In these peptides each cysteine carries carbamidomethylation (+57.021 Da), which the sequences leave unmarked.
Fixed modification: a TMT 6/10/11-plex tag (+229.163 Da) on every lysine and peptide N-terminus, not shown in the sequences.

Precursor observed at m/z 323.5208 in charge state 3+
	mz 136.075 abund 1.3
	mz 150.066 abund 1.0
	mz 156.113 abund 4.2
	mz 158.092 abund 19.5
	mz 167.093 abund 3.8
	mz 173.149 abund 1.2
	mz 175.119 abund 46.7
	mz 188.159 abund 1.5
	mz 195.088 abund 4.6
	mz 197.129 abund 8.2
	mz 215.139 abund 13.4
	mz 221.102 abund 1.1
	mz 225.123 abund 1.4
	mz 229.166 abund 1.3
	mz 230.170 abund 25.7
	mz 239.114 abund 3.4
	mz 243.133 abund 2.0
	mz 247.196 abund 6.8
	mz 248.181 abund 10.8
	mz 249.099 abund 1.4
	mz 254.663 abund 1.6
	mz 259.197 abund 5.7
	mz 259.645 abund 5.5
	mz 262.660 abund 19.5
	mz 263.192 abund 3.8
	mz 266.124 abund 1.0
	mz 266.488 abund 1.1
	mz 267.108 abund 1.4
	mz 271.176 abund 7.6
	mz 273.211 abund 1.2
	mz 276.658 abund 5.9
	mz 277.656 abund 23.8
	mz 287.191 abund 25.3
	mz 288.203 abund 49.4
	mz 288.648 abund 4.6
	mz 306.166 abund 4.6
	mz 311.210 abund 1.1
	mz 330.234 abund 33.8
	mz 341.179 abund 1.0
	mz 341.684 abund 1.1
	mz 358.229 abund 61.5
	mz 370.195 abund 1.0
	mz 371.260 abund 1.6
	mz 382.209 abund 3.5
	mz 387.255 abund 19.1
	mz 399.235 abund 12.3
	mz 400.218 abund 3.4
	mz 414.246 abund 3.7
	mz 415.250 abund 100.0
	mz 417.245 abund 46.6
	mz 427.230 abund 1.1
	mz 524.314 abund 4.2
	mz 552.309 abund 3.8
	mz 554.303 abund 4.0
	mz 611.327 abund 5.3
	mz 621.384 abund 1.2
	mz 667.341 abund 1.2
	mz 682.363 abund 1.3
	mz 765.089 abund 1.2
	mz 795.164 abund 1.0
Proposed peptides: {"GAGHEIR": "99%"}
Formula: C38[13C]4H70N13[15N]O12
Theoretical neutral mass: 967.5402 Da
Error: +0.4 ppm
Matched intensity: 86%
Bond coverage: 6 of 6
Species: Homo sapiens
Precursor neutral mass: 967.541 Da
Order taken from the database: none
Peaks accounted for:
b3: 415.250
b2: 358.229
y2: 288.203
y1: 175.119
y3: 417.245
a2: 330.234
tag ion: 230.170
b1: 287.191
y4^2+: 277.656
y1-NH3: 158.092
a3: 387.255
internal EI-CO: 215.139
y3-H2O: 399.235
y2-NH3: 271.176
b4^2+: 276.658
a1: 259.197
y5: 611.327
internal GH: 195.088
y5^2+: 306.166
a4: 524.314
y4: 554.303
internal GH-CO: 167.093
b4: 552.309
y3-NH3: 400.218
internal HE-CO: 239.114
internal EI: 243.133
internal HE: 267.108
internal HE-H2O: 249.099
internal EI-H2O: 225.123
y6: 682.363
y6^2+: 341.684
b5^2+: 341.179
internal AGH: 266.124

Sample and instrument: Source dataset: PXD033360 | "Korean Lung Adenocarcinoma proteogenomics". Sampled organism(s): Homo sapiens. Conditions of this sample: material: lung tissue; clinical group: never-smoker lung adenocarcinoma without EGFR or ALK alteration; extract: tryptic peptides, high-pH reversed-phase fraction, global proteome; fraction: 1. The proteins underwent trypsin digestion. Data were collected with HCD fragmentation on Q Exactive.